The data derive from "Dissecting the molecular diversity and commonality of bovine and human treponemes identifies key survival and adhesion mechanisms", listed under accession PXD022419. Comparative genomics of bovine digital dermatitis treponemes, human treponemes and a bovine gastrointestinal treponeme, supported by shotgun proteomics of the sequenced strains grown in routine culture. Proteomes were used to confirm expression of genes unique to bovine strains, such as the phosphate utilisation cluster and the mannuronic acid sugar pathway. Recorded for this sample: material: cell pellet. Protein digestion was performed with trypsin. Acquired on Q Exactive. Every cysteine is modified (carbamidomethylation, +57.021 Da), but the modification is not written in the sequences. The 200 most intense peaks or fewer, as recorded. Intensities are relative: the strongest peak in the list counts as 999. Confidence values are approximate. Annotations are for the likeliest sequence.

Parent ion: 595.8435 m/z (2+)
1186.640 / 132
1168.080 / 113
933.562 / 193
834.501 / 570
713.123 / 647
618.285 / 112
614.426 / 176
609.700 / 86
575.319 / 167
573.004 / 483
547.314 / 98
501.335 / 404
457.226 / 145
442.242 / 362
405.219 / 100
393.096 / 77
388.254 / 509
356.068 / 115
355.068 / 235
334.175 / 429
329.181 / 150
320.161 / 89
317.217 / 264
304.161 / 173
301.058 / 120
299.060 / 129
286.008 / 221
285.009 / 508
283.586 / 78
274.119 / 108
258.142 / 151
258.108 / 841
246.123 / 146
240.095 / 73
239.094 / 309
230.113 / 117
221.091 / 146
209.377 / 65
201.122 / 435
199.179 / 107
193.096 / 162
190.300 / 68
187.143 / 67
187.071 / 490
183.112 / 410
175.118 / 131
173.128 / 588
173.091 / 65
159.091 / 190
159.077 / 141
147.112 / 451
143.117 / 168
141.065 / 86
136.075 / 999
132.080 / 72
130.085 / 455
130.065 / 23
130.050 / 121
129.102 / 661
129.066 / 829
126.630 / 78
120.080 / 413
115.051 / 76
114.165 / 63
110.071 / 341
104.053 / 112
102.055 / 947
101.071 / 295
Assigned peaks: 147.11 -> y1 +K; 317.22 -> y3 +GI; 388.25 -> y4 +A; 501.34 -> y5 +I; 614.43 -> y6 +I; 834.50 -> y8 +GY; 933.56 -> y9 +V; 129.07 -> b2 +AG; 258.11 -> b3 +E; 129.10 -> y1-H2O; 130.09 -> y1-NH3; 101.07 -> a2; 230.11 -> a3; 320.16 -> VGY internal; 334.18 -> GYI internal; 102.06 -> E immonium; 136.08 -> Y immonium
Candidate peptides:
- AGEVGYIIAGIK | 0.99
Mods: none; Share of listed intensity explained: 46%; Bonds covered: 8 of 11; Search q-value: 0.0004